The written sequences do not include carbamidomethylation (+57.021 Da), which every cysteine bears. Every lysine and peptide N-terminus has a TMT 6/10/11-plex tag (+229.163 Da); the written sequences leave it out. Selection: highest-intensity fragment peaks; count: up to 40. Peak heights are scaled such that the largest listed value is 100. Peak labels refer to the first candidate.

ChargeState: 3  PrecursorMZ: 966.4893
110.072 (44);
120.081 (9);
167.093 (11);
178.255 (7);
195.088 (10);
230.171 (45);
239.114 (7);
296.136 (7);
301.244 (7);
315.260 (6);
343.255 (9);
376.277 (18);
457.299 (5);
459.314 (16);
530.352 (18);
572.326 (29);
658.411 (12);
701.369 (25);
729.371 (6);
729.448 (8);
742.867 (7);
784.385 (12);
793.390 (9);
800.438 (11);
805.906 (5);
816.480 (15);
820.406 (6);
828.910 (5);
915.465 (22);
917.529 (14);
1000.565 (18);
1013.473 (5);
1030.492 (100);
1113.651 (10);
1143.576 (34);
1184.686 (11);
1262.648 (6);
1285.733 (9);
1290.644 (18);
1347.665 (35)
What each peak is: 376.277: y1+ +K | 343.255: b1+ +I | 457.299: b2+ +N | 572.326: b3+ +D | 701.369: b4+ +E | 800.438: b5+ +V | 915.465: b6+ +D | 1030.492: b7+ +D | 1143.576: b8+ +I | 1290.644: b9+ +F | 1347.665: b10+ +G | 742.867: b11++ +H | 793.390: b12++ +T | 828.910: b13++ +A | 459.314: y2-CH4SO+ | 530.352: y3-CH4SO+ | 658.411: y4-CH4SO+ | 729.448: y5-CH4SO+ | 816.480: y6-CH4SO+ | 917.529: y7-CH4SO+ | 1013.473: b7-NH3+ | 784.385: b12-H2O++ | 315.260: a1+ | 1262.648: a9+ | 167.093: int. GH-CO | 195.088: int. GH | 239.114: int. HT | 296.136: int. GHT | 110.072: imm. H | 120.081: imm. F | 230.171: cleaved tag
Sequence: INDEVDDIFGHTALM[+15.9949]TSAQAM[+15.9949]K 99%
Modified residues: oxidation on M15 and oxidation on M21 | Formula: C118[13C]8H203N29[15N]2O42S2 | Matched intensity: 88% | Protein's organism: Desulfitobacterium hafniense | Precursor neutral mass: 2896.446 Da | Stretches of unproven order: L14-M21

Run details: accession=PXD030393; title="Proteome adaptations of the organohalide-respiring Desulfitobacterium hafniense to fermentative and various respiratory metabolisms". Species of origin: Desulfitobacterium hafniense DCB-2. Recorded for this sample: strain: DCB-2; material: cells; extract: OFF-Gel peptide fraction; fraction: 01. Proteins were subjected to digestion with trypsin. Data were collected with HCD fragmentation on Orbitrap Fusion Lumos.